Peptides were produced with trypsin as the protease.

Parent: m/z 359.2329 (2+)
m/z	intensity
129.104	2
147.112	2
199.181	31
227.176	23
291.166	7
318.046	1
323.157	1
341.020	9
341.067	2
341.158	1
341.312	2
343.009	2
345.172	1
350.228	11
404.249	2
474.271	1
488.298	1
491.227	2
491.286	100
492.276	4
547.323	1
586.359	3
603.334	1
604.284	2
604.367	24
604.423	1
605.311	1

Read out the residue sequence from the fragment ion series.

Precursor m/z 359.2329 at 2+ works out to 716.451 Da neutral mass.

y ions, from the C-terminus, starting at water plus a proton (19.018):
y1 147.112: +128.094 = K
y3 291.166: +144.054 = possibly G + S (order not shown)
y4 404.249: +113.083 = L/I
y5 491.286: +87.037 = S
y6 604.367: +113.081 = L/I
Remainder from the last y ion to MH+: 113.09 = L/I

From these steps alone: LLSL<144.054>K. Any L could be I.

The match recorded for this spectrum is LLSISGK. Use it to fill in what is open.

The gap of 144.054 is SG, calculated 144.053.
Peptide mass: 716.443 Da (calculated).

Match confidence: almost certain, 98%
Peaks accounted for: 147.11 = y1; 199.18 = a2; 227.18 = b2; 291.17 = y3; 350.23 = precursor-H2O++; 404.25 = y4; 491.29 = y5; 586.36 = y6-H2O; 604.37 = y6